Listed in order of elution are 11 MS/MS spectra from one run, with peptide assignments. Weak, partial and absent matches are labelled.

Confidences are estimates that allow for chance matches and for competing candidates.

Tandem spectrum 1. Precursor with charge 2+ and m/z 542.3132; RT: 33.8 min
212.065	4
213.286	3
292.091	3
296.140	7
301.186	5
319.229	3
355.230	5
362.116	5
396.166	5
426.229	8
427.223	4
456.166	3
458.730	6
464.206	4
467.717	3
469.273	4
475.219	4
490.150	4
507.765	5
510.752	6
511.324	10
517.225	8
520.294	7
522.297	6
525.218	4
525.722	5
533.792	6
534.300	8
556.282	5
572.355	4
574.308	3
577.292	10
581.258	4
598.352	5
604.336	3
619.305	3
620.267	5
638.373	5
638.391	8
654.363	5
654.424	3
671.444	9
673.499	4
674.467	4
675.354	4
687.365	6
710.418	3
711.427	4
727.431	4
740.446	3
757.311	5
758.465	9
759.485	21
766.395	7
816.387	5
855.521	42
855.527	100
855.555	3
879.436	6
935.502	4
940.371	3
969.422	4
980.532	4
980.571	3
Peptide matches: {"NNPSQILVAK": "90%"}
Precursor mass error: +3.2 ppm; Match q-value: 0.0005; Measured neutral mass: 1082.612 Da
Fragment ions:
ion	m/z
b2-NH3	212.07
p-NH3(2+)	533.79
internal-PSQILV	638.39
y6-NH3	654.42
y6	671.44
y7	758.47
y8	855.53

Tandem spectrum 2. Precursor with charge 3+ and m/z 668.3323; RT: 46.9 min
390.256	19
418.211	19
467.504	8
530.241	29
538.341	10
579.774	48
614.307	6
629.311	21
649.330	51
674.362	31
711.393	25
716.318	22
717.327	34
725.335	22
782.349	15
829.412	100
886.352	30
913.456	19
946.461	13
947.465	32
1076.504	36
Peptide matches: {"FKEINEANEVLSNPENR": "90%"}
Precursor mass error: -0.3 ppm; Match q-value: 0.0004; Measured neutral mass: 2001.975 Da
Fragment ions:
ion	m/z
y3	418.21
y5	629.31
y6	716.32
y7	829.41
b8	946.46

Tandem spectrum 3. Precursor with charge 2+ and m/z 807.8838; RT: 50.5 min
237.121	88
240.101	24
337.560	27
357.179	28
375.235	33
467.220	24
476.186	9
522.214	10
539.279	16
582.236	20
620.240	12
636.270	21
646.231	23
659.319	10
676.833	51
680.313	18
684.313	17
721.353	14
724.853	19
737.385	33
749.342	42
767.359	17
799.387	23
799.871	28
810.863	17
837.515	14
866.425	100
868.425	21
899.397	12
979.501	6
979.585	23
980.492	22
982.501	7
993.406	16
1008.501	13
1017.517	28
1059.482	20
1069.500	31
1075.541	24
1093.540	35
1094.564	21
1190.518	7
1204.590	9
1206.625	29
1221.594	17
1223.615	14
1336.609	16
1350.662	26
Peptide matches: {"TYEQNIEAQYLDK": "99%"}
Precursor mass error: -2.6 ppm; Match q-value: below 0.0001; From protein: 2-amino-4-hydroxy-6-hydroxymethyldihydropteridine pyrophosphokinase (Fjoh_1719, A5FJ71); Species: Flavobacterium johnsoniae; Measured neutral mass: 1613.753 Da
Fragment ions:
ion	m/z
a2	237.12
b4	522.21
b5	636.27
y6	737.39
b6	749.34
p-NH3(2+)	799.39
y7	866.43
y8	979.50
b9-H2O	1059.48
y9-H2O	1075.54
y9	1093.54
y10-NH3	1204.59
y10	1221.59
b11-NH3	1336.61
y11	1350.66

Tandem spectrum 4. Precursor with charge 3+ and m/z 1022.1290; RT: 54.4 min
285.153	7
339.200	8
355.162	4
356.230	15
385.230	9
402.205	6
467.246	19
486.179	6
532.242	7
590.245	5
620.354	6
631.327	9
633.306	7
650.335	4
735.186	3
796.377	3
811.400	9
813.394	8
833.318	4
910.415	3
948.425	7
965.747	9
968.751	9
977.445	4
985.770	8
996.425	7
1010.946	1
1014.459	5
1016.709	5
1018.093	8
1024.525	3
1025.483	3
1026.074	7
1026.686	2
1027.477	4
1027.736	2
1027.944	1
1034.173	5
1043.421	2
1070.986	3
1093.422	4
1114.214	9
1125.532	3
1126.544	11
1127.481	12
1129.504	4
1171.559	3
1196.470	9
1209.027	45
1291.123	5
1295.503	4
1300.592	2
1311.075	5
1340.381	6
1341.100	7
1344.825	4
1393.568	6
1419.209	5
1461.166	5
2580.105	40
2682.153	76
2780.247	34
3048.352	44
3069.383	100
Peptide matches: {"IGNVTYYDSTGQSEYNFSKPYSDETAK": "90%"}
Precursor mass error: +1.0 ppm; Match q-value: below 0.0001; From protein: ATP-dependent zinc metalloprotease FtsH (ftsH, A0A1J7BSN8); Species: Flavobacterium johnsoniae; Measured neutral mass: 3063.365 Da
Fragment ions:
ion	m/z
b3	285.15
b7	811.40
y8	910.42
b9-NH3	996.43
y10	1125.53
y20(2+)	1127.48
y21(2+)	1209.03
y23(2+)	1341.10
y22	2580.11
y24	2780.25

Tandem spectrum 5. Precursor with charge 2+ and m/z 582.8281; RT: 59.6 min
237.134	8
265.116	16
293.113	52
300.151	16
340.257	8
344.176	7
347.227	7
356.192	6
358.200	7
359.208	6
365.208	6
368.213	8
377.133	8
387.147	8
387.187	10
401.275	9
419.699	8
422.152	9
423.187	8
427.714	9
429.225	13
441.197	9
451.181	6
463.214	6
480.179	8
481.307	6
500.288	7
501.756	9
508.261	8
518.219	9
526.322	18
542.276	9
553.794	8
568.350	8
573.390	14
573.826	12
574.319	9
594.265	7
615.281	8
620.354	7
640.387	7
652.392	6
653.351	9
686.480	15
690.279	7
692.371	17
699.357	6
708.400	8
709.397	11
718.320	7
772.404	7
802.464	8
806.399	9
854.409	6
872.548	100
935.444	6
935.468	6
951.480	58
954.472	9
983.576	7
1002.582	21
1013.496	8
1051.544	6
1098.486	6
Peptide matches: {"YEGEIILISK": "90%"}
Precursor mass error: -1.8 ppm; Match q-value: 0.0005; From protein: Membrane fusion protein, cobalt-zinc-cadmium efflux system (SAMN05444388_1254, A0A1M6Y228); Species: Flavobacterium johnsoniae; Measured neutral mass: 1163.642 Da
Fragment ions:
ion	m/z
a2	265.12
b2	293.11
internal-IIL	340.26
y3	347.23
y5	573.39
p-H2O(2+)	573.83
p-NH3(2+)	574.32
y6	686.48
y8	872.55
y9-H2O	983.58

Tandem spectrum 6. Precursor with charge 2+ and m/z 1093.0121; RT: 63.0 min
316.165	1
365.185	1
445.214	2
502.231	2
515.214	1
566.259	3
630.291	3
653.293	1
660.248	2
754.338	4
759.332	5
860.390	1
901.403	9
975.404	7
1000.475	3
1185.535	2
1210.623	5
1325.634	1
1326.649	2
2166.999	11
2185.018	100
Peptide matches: {"IMAEGQETDPIVFTSNSSMK": "99%"}
Precursor mass error: +0.8 ppm; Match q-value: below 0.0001; From protein: T9SS C-terminal target domain-containing protein (SAMN05444388_104392, A0A1M5N246); Species: Flavobacterium johnsoniae; Measured neutral mass: 2184.010 Da
Fragment ions:
ion	m/z
b3	316.17
y3	365.19
b4	445.21
b5	502.23
y5	566.26
b6	630.29
y6	653.29
y7	754.34
b7	759.33
b8	860.39
y8	901.40
b9	975.40
y9	1000.48
b11	1185.54
y11	1210.62
y12	1325.63
p	2185.02

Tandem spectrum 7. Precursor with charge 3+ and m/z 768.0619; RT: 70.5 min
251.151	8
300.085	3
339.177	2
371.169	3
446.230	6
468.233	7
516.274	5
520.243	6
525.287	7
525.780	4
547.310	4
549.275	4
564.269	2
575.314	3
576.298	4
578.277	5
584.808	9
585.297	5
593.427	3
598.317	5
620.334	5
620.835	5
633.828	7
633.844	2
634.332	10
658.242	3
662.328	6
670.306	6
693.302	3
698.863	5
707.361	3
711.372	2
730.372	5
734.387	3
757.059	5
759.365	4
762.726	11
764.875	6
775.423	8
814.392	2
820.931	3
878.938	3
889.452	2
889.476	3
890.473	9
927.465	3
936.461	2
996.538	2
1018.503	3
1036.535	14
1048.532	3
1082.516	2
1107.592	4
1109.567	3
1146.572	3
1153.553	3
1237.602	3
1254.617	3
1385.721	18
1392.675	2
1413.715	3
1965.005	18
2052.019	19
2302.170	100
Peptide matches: {"IHSPNKEELFAFNLDSDVVK": "99%"}
Precursor mass error: -0.1 ppm; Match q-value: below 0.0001; From protein: Cof-like hydrolase (SAMN05444388_12112, A0A1M5VXY7); Species: Flavobacterium johnsoniae; Measured neutral mass: 2301.164 Da
Fragment ions:
ion	m/z
b2	251.15
b8(2+)	468.23
y5	547.31
b5	549.28
b10(2+)	598.32
b11(2+)	633.83
b11(2+) M+1	634.33
y6	662.33
b12(2+)	707.36
internal-PNKEEL	711.37
y19(3+)	730.37
y7	775.42
b14(2+)	820.93
y8	889.45
y9-H2O	1018.50
y9	1036.54
b9	1048.53
y11-NH3	1237.60
y11	1254.62
a12	1385.72
b12	1413.72
y17	1965.01
y18	2052.02
p	2302.17

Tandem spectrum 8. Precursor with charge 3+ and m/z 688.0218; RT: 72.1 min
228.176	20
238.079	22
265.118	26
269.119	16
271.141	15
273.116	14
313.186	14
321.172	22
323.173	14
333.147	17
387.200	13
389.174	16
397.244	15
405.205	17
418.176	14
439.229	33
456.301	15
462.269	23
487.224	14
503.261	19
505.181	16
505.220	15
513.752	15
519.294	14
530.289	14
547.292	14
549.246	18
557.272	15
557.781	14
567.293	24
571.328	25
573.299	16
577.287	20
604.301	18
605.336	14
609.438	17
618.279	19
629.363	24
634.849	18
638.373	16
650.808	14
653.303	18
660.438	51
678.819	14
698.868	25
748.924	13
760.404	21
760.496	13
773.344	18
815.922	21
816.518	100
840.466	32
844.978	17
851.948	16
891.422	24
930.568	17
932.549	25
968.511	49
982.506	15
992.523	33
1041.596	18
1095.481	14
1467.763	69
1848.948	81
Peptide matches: {"VNFAYAGALYSSIKDSEVK": "90%"}
Precursor mass error: +0.8 ppm; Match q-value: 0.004; Measured neutral mass: 2061.044 Da
Fragment ions:
ion	m/z
y5	577.29
y11(2+)	634.85
y13(2+)	698.87
y15(2+)	815.92
y9	992.52
y14	1467.76
y17	1848.95

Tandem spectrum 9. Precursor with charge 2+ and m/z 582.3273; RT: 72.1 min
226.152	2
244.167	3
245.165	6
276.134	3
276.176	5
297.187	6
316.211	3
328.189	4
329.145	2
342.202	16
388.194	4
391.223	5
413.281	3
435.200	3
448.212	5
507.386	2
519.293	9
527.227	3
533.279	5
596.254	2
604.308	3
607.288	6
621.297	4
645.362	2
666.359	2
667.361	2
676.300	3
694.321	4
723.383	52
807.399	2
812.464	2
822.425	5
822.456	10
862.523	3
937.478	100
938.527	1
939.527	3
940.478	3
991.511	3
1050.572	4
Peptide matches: {"IIDVGFGFAPK": "99%"}
Precursor mass error: +1.2 ppm; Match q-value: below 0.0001; From protein: DUF4421 domain-containing protein (SAMN05444388_108129, A0A1M5RFH8); Species: Flavobacterium johnsoniae; Measured neutral mass: 1162.640 Da
Fragment ions:
ion	m/z
y2	244.17
internal-GFA	276.13
internal-IDV	328.19
b3	342.20
y5	519.29
b6	645.36
y6	666.36
y7	723.38
y8	822.46
y9	937.48
y10	1050.57

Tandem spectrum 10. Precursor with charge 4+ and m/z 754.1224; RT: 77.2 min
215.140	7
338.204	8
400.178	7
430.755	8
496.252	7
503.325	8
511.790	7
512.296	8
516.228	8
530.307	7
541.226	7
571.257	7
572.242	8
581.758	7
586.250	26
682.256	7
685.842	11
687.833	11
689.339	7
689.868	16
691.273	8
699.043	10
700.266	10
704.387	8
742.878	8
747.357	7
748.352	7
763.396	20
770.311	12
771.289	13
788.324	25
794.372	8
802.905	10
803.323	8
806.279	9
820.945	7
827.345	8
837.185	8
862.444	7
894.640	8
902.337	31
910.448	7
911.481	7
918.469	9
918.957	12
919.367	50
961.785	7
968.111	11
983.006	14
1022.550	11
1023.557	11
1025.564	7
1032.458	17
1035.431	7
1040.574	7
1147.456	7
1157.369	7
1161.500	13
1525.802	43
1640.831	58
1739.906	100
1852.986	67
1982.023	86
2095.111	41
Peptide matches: {"LGDNADMAMIELVDFNELYNGGKKEVK": "90%"}
Precursor mass error: +1.1 ppm; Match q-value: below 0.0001; From protein: Large ribosomal subunit protein bL17 (rplQ, A5FN14); Species: Flavobacterium johnsoniae; Measured neutral mass: 3012.460 Da
Fragment ions:
ion	m/z
b4	400.18
y4	503.33
y9(2+)	511.79
y9(2+) M+1	512.30
b6	586.25
y12(2+)	689.87
y18(3+)	699.04
b7-NH3	700.27
y13(2+)	763.40
b8-H2O	770.31
b8-NH3	771.29
b8	788.32
b9-NH3	902.34
y16-NH3(2+)	918.47
b9	919.37
y17-NH3(2+)	983.01
y9	1022.55
y9 M+1	1023.56
b10	1032.46
b11	1161.50
y13	1525.80
y14	1640.83
y15	1739.91
y16	1852.99
y17	1982.02
y18	2095.11

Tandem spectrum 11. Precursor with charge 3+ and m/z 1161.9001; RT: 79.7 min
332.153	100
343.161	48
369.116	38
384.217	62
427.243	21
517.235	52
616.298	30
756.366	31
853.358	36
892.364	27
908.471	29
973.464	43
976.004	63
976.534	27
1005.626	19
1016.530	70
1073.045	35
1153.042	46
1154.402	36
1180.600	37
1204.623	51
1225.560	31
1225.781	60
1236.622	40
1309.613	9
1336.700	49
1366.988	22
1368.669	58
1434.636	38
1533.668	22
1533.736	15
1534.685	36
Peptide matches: {"NVEANSNYWALDGVPYAANVVGYTDVALNQQK": "60%"}
Measured neutral mass: 3482.678 Da
Fragment ions:
ion	m/z
b3	343.16
b8	892.36
y18(2+)	976.00
y9	1016.53
y11	1236.62
b13	1434.64
b14	1533.67

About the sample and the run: The biological source of the sample is Flavobacterium johnsoniae. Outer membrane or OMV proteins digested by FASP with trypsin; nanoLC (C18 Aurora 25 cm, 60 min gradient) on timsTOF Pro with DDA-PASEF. Experimental condition: medium: CYE medium. The digestion used trypsin. Analysis was carried out on timsTOF Pro.